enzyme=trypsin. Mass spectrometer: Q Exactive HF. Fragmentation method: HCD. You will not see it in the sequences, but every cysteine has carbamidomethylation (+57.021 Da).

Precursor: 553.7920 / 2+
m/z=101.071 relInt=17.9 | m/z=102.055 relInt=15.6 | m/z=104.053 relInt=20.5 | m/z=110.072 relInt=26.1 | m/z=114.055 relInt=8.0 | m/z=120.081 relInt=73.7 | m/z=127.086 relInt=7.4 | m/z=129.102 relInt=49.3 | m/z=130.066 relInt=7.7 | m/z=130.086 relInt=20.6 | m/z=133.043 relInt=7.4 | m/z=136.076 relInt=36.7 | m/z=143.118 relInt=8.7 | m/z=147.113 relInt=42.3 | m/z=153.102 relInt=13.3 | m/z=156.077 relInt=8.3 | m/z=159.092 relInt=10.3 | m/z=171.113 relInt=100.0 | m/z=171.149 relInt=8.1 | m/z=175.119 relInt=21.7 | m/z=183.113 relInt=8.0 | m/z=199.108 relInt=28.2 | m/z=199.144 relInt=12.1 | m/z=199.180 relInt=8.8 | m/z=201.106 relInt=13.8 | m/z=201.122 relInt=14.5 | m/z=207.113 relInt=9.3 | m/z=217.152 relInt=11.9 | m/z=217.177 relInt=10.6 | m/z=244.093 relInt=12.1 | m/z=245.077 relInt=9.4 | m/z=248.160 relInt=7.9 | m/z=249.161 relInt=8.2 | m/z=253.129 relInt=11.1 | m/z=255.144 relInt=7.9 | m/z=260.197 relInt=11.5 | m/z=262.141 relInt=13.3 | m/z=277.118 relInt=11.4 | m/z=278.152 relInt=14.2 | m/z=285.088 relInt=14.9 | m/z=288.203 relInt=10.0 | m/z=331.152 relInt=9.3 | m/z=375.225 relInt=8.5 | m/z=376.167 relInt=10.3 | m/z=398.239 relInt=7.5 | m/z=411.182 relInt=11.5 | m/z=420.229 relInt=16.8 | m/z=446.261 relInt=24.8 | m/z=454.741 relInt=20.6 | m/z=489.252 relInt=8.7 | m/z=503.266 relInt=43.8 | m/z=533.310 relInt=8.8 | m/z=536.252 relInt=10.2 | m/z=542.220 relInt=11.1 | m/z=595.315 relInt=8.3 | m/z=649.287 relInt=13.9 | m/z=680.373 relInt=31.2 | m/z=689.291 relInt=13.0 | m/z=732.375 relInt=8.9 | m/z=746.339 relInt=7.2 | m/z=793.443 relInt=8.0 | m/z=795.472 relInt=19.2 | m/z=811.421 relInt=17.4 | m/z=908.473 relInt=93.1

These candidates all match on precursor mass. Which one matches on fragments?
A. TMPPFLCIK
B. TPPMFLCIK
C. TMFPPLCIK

(B)
The b and y ion matches total 6 for A, 10 for B and 5 for C.

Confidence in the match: 99%
Assignments: [(147.113, "y1"), (260.197, "y2"), (420.229, "y3"), (533.310, "y4"), (680.373, "y5"), (811.421, "y6"), (908.473, "y7"), (454.741, "y7++"), (503.266, "y8++"), (199.108, "b2"), (129.102, "y1-H2O"), (130.086, "y1-NH3"), (278.152, "b3-H2O"), (171.113, "a2"), (376.167, "int. PMF"), (489.252, "int. PMFL"), (649.287, "int. PMFLC"), (746.339, "int. PPMFLC"), (104.053, "immonium M"), (120.081, "immonium F"), (133.043, "immonium C(cam)")]